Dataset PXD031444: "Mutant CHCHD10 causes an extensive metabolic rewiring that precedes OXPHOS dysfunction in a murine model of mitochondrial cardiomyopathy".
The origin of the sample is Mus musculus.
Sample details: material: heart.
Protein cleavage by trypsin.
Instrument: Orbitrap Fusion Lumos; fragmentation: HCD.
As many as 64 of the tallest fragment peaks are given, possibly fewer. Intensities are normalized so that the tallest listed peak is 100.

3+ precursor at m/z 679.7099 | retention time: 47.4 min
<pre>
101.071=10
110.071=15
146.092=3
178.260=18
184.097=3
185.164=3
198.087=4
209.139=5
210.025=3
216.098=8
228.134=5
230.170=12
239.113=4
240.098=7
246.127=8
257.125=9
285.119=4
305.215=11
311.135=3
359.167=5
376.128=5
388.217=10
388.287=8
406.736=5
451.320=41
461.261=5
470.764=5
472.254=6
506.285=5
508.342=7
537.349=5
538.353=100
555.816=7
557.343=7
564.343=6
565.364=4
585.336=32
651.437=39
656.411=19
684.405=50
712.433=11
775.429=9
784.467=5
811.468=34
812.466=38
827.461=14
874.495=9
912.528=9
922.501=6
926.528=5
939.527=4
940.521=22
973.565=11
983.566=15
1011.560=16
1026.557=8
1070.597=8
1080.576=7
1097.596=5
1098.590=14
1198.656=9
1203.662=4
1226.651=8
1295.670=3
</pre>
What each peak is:
mz,ion
101.071,imm Q
198.087,int(SQ-H2O)
216.098,int(SQ)
228.134,int(VQ)
257.125,int(QQ)
305.215,intact tag
359.167,b(3)
376.128,int(SQC(cam))
406.736,b(7)++
451.320,y(1)
461.261,y(5)-H2O++
470.764,b(8)++
472.254,b(4)
506.285,b(9)++
538.353,y(2)
557.343,a(5)
585.336,b(5)
651.437,y(3)
656.411,a(6)
684.405,b(6)
784.467,a(7)
811.468,y(4)
812.466,b(7)
912.528,a(8)
939.527,y(5)
940.521,b(8)
983.566,a(9)
1011.560,b(9)
1026.557,y(6)
1070.597,a(10)
1080.576,b(10)-H2O
1097.596,y(7)
1098.590,b(10)
1198.656,a(11)
1226.651,b(11)
Proposed peptide: SRDLLVQQASQC(cam)LSK(tmtpro) [99%]
Elemental formula: C79[13C]7H150N24[15N]2O28S | Intensity explained: 74% | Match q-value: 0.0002 | Protein: Heterogeneous nuclear ribonucleoprotein U-like protein 2 (Hnrnpul2, Q00PI9) | Residues: 505-519 | Neutral mass: 2036.108 Da | Order taken from the database: S1-D3